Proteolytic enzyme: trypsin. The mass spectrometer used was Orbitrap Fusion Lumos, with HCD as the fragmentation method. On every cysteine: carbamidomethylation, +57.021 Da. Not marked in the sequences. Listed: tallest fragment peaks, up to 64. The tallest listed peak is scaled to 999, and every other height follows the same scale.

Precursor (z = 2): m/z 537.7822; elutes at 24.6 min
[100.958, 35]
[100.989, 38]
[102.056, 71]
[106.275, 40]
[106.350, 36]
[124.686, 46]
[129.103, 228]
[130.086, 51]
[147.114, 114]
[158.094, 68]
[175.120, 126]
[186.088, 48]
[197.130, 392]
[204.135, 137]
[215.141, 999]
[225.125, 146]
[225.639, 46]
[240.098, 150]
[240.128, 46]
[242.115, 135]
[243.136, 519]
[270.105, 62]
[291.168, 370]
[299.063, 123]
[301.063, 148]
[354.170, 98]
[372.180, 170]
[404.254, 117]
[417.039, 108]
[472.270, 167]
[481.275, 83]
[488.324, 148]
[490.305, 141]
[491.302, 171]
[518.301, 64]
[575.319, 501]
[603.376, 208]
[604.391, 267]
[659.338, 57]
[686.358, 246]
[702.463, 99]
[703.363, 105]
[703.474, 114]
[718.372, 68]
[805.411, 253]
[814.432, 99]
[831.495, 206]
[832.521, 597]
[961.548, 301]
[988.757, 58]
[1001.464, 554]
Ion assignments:
147.11,y1 +K
204.14,y2 +G
291.17,y3 +S
404.25,y4 +I
518.30,y5 +N
575.32,y6 +G
243.14,b2 +EL
372.18,b3 +E
129.10,y1-H2O
130.09,y1-NH3
686.36,y7-NH3
225.13,b2-H2O
354.17,b3-H2O
102.06,a1
215.14,a2
158.09,int QG-CO
186.09,int QG
Best match: ELEQGNISGK
Estimated confidence: 0.99
Alternative assignments: none close
Matched intensity: 43%; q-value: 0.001; Order not fixed by the main ion series: E1-L2